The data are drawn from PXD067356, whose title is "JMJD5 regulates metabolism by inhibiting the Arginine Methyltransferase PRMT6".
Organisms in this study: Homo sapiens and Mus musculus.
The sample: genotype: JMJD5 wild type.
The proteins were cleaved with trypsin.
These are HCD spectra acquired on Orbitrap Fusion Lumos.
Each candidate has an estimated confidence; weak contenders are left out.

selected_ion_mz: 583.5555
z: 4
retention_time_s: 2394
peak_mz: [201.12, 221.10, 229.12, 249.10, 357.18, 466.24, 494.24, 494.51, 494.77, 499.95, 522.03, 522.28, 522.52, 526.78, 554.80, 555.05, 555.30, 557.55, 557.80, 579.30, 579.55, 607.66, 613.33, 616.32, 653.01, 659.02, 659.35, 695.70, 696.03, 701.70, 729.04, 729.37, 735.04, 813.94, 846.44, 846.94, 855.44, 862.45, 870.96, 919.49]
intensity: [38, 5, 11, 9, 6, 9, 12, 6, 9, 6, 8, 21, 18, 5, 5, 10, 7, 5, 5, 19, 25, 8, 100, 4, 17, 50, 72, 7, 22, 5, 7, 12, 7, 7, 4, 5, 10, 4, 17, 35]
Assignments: a(2) (201.12); b(2) (229.12); b(3) (357.18); a(4) (466.24); b(4) (494.24); y(16)++++ (494.51); y(16)++++ isotope (494.77); y(12)+++ (499.95); y(18)++++ (554.80); y(18)++++ isotope (555.05); y(18)++++ 2nd isotope (555.30); p-NH3++++ (579.30); p-NH3++++ isotope (579.55); y(15)+++ (613.33); y(16)+++ (659.02); y(16)+++ isotope (659.35); y(17)+++ (701.70); b(18)+++ (729.04); b(18)+++ isotope (729.37); y(13)++ (813.94); y(14)-NH3++ (862.45); y(14)++ (870.96); y(15)++ (919.49)
Ranked matches:
* DLQHPNEFIRGSTLRFLC[+57.0215]K [highly likely]
Modifications: carbamidomethylation on C18 | Theoretical neutral mass: 2330.1954 Da | Matched intensity: 75% | Bonds covered: 8 of 18 | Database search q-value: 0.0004 | Observed mass: 2330.193 Da | Residues the ladder does not order: F8-C18